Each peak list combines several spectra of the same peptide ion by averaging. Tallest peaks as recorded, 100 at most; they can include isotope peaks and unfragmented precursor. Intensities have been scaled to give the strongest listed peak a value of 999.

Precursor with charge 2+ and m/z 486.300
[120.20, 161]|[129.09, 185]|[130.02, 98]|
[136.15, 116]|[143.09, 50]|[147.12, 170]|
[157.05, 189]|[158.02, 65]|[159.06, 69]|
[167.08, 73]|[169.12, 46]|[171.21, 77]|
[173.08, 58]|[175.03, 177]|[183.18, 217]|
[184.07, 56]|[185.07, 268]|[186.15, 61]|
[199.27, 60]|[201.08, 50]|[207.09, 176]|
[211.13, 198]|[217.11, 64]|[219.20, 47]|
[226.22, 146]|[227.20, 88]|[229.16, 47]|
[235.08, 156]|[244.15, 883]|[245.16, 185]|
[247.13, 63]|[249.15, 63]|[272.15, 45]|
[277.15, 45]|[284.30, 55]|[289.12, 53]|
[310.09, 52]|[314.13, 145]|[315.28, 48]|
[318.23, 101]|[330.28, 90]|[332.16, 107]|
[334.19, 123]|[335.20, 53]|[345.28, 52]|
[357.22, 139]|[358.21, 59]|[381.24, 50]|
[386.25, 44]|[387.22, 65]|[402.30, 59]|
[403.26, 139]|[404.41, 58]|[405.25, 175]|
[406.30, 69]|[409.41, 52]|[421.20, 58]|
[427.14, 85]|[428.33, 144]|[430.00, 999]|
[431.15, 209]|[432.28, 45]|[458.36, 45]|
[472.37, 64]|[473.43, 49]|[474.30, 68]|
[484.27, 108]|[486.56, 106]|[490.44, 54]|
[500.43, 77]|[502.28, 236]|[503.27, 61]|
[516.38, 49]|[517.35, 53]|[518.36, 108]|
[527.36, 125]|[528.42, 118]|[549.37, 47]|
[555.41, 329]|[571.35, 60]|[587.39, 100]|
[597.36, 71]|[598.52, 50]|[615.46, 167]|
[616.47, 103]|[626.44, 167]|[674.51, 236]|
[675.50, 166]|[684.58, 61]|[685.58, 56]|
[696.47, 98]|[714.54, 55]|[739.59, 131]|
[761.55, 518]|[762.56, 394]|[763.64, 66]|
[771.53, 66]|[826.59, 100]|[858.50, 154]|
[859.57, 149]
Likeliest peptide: LPSFVALPK (prob. 99%)
PTMs: none
Chemical formula: C48H78N10O11
Calculated mass: 970.5852 Da
Bonds covered: 8 of 8
Fragment assignments:
120.20 F immonium
129.09 y1-H2O
147.12 y1
183.18 a2
211.13 b2
226.22 y2-H2O
244.15 y2
357.22 y3
427.14 b4-H2O
428.33 y4
430.00 y8²⁺
527.36 y5
587.39 a6
597.36 b6-H2O
615.46 b6
674.51 y6
761.55 y7
858.50 y8

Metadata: The material is from Zea mays. Fragmentation was done with HCD. Fragments were measured at unit resolution, so match them within 0.5 m/z.